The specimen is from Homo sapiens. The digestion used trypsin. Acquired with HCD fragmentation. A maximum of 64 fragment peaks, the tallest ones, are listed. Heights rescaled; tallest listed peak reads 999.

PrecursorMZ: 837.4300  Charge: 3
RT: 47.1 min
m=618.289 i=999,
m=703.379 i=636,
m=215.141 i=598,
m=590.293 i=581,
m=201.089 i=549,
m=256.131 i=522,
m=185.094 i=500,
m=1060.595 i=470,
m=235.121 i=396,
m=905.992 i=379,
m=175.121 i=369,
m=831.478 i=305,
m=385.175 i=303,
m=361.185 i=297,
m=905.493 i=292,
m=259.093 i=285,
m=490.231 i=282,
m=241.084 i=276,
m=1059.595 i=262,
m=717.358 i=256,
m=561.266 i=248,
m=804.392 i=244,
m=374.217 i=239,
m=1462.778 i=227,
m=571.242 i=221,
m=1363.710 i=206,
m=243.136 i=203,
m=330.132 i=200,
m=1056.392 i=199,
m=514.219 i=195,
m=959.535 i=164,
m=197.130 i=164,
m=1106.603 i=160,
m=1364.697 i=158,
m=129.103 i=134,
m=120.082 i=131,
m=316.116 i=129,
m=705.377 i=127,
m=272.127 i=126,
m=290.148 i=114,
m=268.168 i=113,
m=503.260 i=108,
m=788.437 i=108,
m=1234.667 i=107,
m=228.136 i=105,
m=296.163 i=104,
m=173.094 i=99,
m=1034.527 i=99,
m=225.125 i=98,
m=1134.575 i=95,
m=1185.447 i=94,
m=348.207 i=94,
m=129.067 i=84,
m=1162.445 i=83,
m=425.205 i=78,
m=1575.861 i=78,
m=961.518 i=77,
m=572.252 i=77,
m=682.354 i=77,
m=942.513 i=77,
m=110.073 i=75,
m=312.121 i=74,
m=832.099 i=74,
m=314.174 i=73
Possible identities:
#1 ELAEEEPHLVEQFQKLSEAAGR (confidence 0.99)
Mods: none
Explained intensity: 43%
Neutral mass: 2509.268 Da
Order not fixed by the main ion series: E1-L2, P7-H8, A19-G21
What each peak is: Imm-H 110.07 | Imm-F 120.08 | y1 175.12 | a2 215.14 | b2-H2O 225.13 | b2 243.14 | int. EAA 272.13 | b3-H2O 296.16 | int. AEE-H2O 312.12 | b3 314.17 | int. AEE 330.13 | int. PHL 348.21 | y4 374.22 | b4-H2O 425.21 | y5 503.26 | y6 590.29 | y12^2+ 682.35 | y7 703.38 | y14^2+ 788.44 | y8 831.48 | y16^2+ 905.49 | y16^2+ iso1 905.99 | y9-NH3 942.51 | y9 959.54 | y18^2+ 1034.53 | y10 1106.60 | y20^2+ 1134.58 | y11 1234.67 | y12 1363.71 | y13 1462.78 | y14 1575.86